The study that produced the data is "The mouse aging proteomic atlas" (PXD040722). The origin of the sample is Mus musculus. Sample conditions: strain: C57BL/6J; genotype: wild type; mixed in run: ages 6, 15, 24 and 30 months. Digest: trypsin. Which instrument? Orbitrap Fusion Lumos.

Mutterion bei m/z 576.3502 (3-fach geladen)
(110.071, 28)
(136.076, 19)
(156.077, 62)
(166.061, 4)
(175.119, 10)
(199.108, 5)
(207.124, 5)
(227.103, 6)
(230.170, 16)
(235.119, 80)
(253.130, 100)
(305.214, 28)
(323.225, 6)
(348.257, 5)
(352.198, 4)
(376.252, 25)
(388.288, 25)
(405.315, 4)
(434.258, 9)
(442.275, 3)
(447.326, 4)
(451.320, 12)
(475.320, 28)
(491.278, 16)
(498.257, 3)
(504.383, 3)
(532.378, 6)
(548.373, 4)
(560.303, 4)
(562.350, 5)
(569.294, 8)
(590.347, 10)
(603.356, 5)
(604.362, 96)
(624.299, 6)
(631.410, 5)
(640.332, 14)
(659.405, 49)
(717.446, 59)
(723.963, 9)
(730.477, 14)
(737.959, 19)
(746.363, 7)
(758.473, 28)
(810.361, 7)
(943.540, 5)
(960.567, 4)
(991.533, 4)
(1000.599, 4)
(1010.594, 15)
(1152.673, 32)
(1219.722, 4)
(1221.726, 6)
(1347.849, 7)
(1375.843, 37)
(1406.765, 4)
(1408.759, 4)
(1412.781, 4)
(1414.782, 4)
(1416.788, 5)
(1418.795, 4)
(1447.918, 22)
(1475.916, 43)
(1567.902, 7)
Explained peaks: 110.071 = imm(H) | 156.077 = y_1 | 199.108 = int PE-28 | 227.103 = int PE | 235.119 = y_2-18 | 253.130 = y_2 | 305.214 = cleaved tag | 348.257 = a_1 | 352.198 = y_3 | 376.252 = b_1 | 447.326 = a_2 | 475.320 = b_2 | 504.383 = int K(tmtpro)V-28 | 532.378 = int K(tmtpro)V | 562.350 = int EK(tmtpro) | 604.362 = b_3 | 659.405 = int PEK(tmtpro) | 717.446 = b_4 | 737.959 = b_8(2+) | 758.473 = int PEK(tmtpro)V | 943.540 = b_6 | 1010.594 = y_6 | 1347.849 = a_7 | 1375.843 = b_7
Likeliest peptide: (tmtpro)-AVEIPEK(tmtpro)VPH (confidence 99%)
Elemental formula: C67[13C]14H133N15[15N]4O21
Theoretical neutral mass: 1726.0275 Da
Cleavages seen: 8 of 9
From protein: sn-1-specific diacylglycerol lipase ABHD11 (Abhd11, Q8K4F5)
Position in protein: 178-187
Protein's organism: Mus musculus